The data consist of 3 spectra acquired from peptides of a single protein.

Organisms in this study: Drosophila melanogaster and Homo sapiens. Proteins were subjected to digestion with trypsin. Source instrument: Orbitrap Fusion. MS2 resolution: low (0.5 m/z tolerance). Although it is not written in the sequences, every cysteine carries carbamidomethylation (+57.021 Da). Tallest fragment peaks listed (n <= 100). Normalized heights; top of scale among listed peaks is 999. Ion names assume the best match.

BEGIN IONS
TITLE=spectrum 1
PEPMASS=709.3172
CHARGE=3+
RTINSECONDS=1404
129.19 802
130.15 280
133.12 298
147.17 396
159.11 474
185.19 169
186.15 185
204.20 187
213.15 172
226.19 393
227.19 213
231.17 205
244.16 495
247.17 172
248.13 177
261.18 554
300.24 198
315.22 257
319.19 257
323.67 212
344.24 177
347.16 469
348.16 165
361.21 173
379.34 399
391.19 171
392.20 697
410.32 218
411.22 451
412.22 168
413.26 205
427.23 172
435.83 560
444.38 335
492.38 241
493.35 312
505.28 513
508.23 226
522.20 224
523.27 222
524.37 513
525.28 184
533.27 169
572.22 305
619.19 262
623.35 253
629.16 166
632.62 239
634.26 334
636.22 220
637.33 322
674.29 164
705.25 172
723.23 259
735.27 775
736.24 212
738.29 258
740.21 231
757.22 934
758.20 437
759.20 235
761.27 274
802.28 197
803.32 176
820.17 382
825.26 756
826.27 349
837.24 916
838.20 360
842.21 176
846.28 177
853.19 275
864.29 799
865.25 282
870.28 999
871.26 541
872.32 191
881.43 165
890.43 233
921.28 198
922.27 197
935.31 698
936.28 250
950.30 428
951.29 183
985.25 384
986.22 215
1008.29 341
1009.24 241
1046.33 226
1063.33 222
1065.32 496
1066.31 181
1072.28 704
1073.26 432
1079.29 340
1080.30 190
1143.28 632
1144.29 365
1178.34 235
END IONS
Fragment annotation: y1 (147.17), Imm-W (159.11), b2 (347.16), y3 (361.21), y7^2+ (413.26), y4 (508.23), y10^2+ or b4 (572.22), y5 (623.35), b5 (629.16), y6 (738.29), b6-NH3 or y13-H2O^2+ (740.21), b6 (757.22), b6 isotope (758.20), y7 (825.26), y7 isotope (826.27), b7 (870.28), b7 isotope (871.26), y16^2+ (890.43), y8 (985.25), y8 isotope (986.22), y9 (1072.28), y9 isotope (1073.26), y10 (1143.28), y10 isotope (1144.29)
Top candidate: WCPQGQLLASCSDDM(+15.99)TLK (prob. 0.99)

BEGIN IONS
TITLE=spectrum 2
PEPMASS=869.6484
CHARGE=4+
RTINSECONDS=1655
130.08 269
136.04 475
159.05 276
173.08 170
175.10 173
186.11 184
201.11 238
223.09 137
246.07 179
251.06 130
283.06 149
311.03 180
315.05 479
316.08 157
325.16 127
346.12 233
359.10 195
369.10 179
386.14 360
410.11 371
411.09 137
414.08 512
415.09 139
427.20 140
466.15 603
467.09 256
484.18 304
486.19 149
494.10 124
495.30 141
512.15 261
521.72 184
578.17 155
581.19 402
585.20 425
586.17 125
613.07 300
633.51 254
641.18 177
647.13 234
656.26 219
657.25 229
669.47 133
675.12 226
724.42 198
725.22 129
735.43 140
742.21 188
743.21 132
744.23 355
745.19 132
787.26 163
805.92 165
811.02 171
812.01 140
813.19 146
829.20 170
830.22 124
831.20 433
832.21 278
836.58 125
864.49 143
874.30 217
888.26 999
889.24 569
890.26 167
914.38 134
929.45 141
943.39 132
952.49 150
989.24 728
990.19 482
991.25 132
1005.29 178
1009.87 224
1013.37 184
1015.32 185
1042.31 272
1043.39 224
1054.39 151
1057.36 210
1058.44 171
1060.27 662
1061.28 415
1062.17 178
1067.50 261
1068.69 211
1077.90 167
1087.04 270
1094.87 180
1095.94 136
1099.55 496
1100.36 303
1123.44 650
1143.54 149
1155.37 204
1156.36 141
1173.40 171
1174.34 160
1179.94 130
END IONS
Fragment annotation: Imm-Y (136.04), Imm-W (159.05), y1 (175.10), y2 (246.07), b4 (315.05), b5 (414.08), b5 isotope (415.09), y4 (466.15), y4 isotope (467.09), y9^2+ (495.30), y5 (581.19), y6 (744.23), y6 isotope (745.19), y7 (831.20), y7 isotope (832.21), y8 (888.26), y8 isotope (889.24), y9 (989.24), y9 isotope (990.19), y10-H2O (1042.31), y10-H2O isotope (1043.39), b11 (1054.39), y10 (1060.27), y10 isotope (1061.28), b12 or y11-H2O (1155.37), y11 (1173.40), y11 isotope (1174.34)
Top candidate: GGAEVPSNKDVTSLDWNCDGSLLATGSYDGYAR (prob. 0.99)

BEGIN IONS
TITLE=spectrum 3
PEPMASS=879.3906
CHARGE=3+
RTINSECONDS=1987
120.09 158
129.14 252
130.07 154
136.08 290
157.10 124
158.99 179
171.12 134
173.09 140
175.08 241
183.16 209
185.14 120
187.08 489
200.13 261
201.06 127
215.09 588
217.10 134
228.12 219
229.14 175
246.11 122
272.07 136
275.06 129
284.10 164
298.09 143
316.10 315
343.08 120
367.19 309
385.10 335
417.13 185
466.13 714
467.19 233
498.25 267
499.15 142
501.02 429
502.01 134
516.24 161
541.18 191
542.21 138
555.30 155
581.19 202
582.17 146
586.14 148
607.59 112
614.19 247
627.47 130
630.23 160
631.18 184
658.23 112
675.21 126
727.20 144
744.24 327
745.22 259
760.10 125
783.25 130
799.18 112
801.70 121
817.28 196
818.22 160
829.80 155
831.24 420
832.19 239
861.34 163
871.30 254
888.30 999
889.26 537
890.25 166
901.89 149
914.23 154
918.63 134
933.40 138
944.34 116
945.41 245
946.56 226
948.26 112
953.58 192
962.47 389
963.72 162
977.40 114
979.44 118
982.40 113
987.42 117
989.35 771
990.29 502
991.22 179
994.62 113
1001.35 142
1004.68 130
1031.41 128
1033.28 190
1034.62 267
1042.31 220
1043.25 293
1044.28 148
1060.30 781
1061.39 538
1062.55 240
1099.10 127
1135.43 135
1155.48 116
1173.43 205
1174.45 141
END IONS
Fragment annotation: Imm-Y (136.08), Imm-W (158.99), y1 (175.08), a2 (187.08), b2 (215.09), y2 (246.11), b3-H2O (298.09), b3 (316.10), b4-H2O (385.10), y4 (466.13), y4 isotope (467.19), b5 (516.24), y5 (581.19), b6 (631.18), y6-NH3 (727.20), y6 (744.24), b7 (817.28), y7 (831.24), y7 isotope (832.19), y8-NH3 (871.30), y8 (888.30), y8 isotope (889.26), y9 (989.35), y9 isotope (990.29), y10 (1060.30), y10 isotope (1061.39), y11-H2O (1155.48), y11 (1173.43), y11 isotope (1174.45)
Top candidate: DVTSLDWNCDGSLLATGSYDGYAR (prob. 0.99)

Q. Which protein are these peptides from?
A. F-box-like/WD repeat-containing protein ebi (ebi, Q95RJ9, Drosophila melanogaster).

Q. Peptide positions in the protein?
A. GGAEVPSNKDVTSLDWNCDGSLLATGSYDGYAR (403-435), DVTSLDWNCDGSLLATGSYDGYAR (412-435), WCPQGQLLASCSDDMTLK (542-559).

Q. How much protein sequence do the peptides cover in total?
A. 7% of the protein: 51 of 700 residues.